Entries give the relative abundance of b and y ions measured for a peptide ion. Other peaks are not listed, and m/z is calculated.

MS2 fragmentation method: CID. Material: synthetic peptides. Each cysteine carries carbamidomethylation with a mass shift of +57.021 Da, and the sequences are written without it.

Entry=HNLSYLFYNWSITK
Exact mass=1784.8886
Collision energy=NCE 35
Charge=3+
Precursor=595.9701
m/z (Th)	rel_int	assignment
183.100	1	b3++
226.616	4	b4++
248.160	6	y2+
317.682	2	y5++
361.245	11	y3+
364.690	6	b6++
365.193	2	b3+
374.703	4	y6++
438.224	16	b7++
448.277	16	y4+
452.225	2	b4+
456.235	18	y7++
519.756	10	b8++
529.769	20	y8++
576.777	100	b9++
586.311	46	y9++
615.289	12	b5+
634.356	14	y5+
669.817	19	b10++
711.359	3	y11++
713.333	9	b11++
728.373	24	b6+
748.399	18	y6+
767.901	5	y12++
769.875	6	b12++
820.399	15	b13++
875.441	20	b7+
911.462	18	y7+
1038.504	2	b8+
1058.531	6	y8+
1152.547	1	b9+

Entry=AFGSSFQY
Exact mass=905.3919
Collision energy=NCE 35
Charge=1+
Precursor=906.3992
m/z (Th)	rel_int	assignment
276.134	8	b3+
310.140	9	y2+
363.166	6	b4+
450.198	10	b5+
457.208	15	y3+
544.240	13	y4+
597.267	32	b6+
631.272	5	y5+
688.294	29	y6+
725.325	100	b7+
835.362	7	y7+

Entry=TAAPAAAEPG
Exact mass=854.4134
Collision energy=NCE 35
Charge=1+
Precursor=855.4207
m/z (Th)	rel_int	assignment
412.219	2	b5+
483.256	2	b6+
515.246	1	y6+
554.293	5	b7+
612.299	8	y7+
683.336	100	y8+
780.389	11	b9+

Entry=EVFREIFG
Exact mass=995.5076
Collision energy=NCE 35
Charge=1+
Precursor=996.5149
m/z (Th)	rel_int	assignment
376.187	2	b3+
532.288	36	b4+
621.336	11	y5+
661.330	32	b5+
768.404	17	y6+
774.414	20	b6+
867.472	100	y7+
921.483	52	b7+

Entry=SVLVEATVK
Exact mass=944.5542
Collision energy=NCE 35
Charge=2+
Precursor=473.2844
m/z (Th)	rel_int	assignment
187.108	26	b2+
246.181	1	y2+
300.192	12	b3+
347.229	2	y3+
380.234	25	y7++
399.260	11	b4+
418.266	3	y4+
528.303	2	b5+
547.309	18	y5+
646.377	29	y6+
759.461	100	y7+
799.456	1	b8+

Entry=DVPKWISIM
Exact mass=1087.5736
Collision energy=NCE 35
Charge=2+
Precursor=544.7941
m/z (Th)	rel_int	assignment
215.103	6	b2+
263.142	2	y2+
350.174	3	y3+
413.727	1	b7++
437.746	100	y7++
440.250	2	b4+
463.258	1	y4+
470.269	2	b8++
739.414	8	b6+
777.433	4	y6+
826.446	4	b7+
874.486	27	y7+
939.530	11	b8+

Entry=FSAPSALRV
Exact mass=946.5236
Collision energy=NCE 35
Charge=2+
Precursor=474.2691
m/z (Th)	rel_int	assignment
235.108	13	b2+
274.187	5	y2+
306.145	8	b3+
321.700	37	y6++
357.219	56	y7++
387.271	5	y3+
403.198	1	b4+
415.730	17	b8++
458.309	3	y4+
545.341	6	y5+
561.267	1	b6+
642.393	100	y6+
674.351	2	b7+
713.430	32	y7+
800.462	4	y8+

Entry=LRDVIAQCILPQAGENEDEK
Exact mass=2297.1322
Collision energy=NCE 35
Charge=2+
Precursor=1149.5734
m/z (Th)	rel_int	assignment
385.219	2	b3+
391.182	2	y3+
484.288	1	b4+
591.837	1	b10++
597.372	3	b5+
634.268	4	y5+
668.409	4	b6+
763.310	2	y6+
768.422	1	b14++
796.468	8	b7+
820.332	6	y7+
832.943	2	b15++
851.391	1	y15++
889.965	1	b16++
891.369	8	y8+
907.933	2	y16++
954.486	3	b17++
956.498	3	b8+
957.467	3	y17++
1011.999	4	b18++
1069.582	20	b9+
1076.521	5	b19++
1093.031	2	y19++
1116.480	100	y10+
1182.666	96	b10+
1229.564	15	y11+
1279.719	3	b11+
1342.649	3	y12+
1407.778	8	b12+
1478.815	14	b13+
1502.679	4	y13+
1535.836	2	b14+
1630.738	2	y14+
1664.879	5	b15+
1701.775	5	y15+
1778.922	2	b16+
1814.859	2	y16+
1907.964	2	b17+
1913.927	3	y17+

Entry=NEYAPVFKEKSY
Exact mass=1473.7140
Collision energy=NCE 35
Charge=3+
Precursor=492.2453
m/z (Th)	rel_int	assignment
182.081	2	y1+
199.108	2	y3++
244.093	13	b2+
407.156	4	b3+
475.243	3	b8++
499.271	23	y8++
526.251	2	y4+
534.790	30	y9++
616.322	100	y10++
647.327	17	b11++
680.843	9	y11++
801.414	2	y6+

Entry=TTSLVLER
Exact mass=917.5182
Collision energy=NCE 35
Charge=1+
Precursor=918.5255
m/z (Th)	rel_int	assignment
290.135	16	b3+
304.162	16	y2+
403.219	45	b4+
417.246	51	y3+
502.287	89	b5+
516.314	62	y4+
615.371	25	b6+
629.398	88	y5+
716.430	100	y6+
744.414	36	b7+
817.478	33	y7+

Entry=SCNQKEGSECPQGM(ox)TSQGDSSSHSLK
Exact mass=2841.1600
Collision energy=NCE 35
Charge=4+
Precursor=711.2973
m/z (Th)	rel_int	assignment
248.070	3	b2+
490.171	3	b4+
510.706	4	b9++
554.918	46	y16+++
566.765	1	y11++
571.320	1	y5+
590.721	15	b10++
608.261	13	y17+++
617.289	3	y12++
651.276	1	y18+++
658.352	2	y6+
680.286	4	y19+++
690.807	2	y13++
699.293	3	y20+++
703.277	6	b12++
719.317	4	y14++
745.384	2	y7+
747.309	2	b6+
783.347	3	y15++
785.006	7	y22+++
804.331	2	b7+
805.306	1	b14++
827.692	1	y23+++
831.873	100	y16++
832.653	26	b23+++
860.411	8	y8+
865.706	30	y24+++
891.362	2	b8+
911.888	15	y17++
917.432	5	y9+
976.410	2	y18++
1020.405	6	b9+
1045.491	1	y10+
1049.399	1	b19++
1180.436	7	b10+

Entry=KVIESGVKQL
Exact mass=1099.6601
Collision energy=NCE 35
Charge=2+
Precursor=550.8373
m/z (Th)	rel_int	assignment
228.171	6	b2+
260.160	14	y2+
341.255	9	b3+
388.255	19	y3+
421.261	2	b8++
470.297	16	b4+
485.290	41	b9++
487.324	5	y4+
544.345	2	y5+
557.329	3	b5+
614.351	8	b6+
631.377	30	y6+
713.419	52	b7+
760.420	28	y7+
841.514	100	b8+
873.504	45	y8+
969.573	2	b9+
972.572	29	y9+